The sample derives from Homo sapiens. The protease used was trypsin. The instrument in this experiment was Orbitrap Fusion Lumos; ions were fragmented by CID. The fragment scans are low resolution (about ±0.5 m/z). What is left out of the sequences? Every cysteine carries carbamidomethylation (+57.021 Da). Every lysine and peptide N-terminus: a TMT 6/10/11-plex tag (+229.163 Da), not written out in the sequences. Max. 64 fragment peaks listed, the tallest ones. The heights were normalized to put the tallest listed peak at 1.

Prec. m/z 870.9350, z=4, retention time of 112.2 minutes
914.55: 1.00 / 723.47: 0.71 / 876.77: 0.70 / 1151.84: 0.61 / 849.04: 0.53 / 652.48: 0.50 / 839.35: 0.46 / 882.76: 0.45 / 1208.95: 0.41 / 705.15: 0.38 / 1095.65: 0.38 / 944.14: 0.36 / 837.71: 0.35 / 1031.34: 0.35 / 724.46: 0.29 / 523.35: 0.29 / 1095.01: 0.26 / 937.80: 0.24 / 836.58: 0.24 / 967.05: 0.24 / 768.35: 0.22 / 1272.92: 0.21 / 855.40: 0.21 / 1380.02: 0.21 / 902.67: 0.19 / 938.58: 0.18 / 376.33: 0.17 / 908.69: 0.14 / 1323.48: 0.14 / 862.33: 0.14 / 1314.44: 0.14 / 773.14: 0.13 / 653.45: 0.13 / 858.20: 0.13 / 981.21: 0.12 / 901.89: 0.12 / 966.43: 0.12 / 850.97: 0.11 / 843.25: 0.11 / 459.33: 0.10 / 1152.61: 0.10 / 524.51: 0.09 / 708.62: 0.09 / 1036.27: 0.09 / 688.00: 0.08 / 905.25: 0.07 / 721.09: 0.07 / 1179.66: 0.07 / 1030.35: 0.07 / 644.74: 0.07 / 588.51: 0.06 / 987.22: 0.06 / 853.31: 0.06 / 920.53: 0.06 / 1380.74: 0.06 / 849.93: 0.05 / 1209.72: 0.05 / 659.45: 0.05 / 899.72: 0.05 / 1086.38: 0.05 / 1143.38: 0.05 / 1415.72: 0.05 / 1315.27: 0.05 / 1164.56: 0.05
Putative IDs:
  QPSKEEEEEEEEEQLNQTLAEM[Oxidation]K [secure]
Modifications: oxidation on M22 | Elemental formula: C137[13C]12H241N32[15N]3O57S | Monoisotopic mass: 3479.7070 Da | Precursor mass error: +1.1 ppm | Explained intensity: 43% | Bonds covered: 16 of 22 | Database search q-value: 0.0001 | Measured neutral mass: 3479.711 Da | Order not fixed by the main ion series: Q1-K4
Marked peaks:
376.33  y1+
523.35  y2+
524.51  y2+ isotope
652.48  y3+
653.45  y3+ isotope
708.62  b8++
723.47  y4+
724.46  y4+ isotope
773.14  b9++
836.58  y5+
837.71  b10++
899.72  b4+
901.89  b11++
920.53  y6-NH3+
966.43  b12++
1031.34  b13++
1095.01  b14++
1151.84  b15++
1179.66  y8+
1208.95  b16++
1272.92  b17++
1314.44  b18-H2O++
1323.48  b18++
1380.02  b19++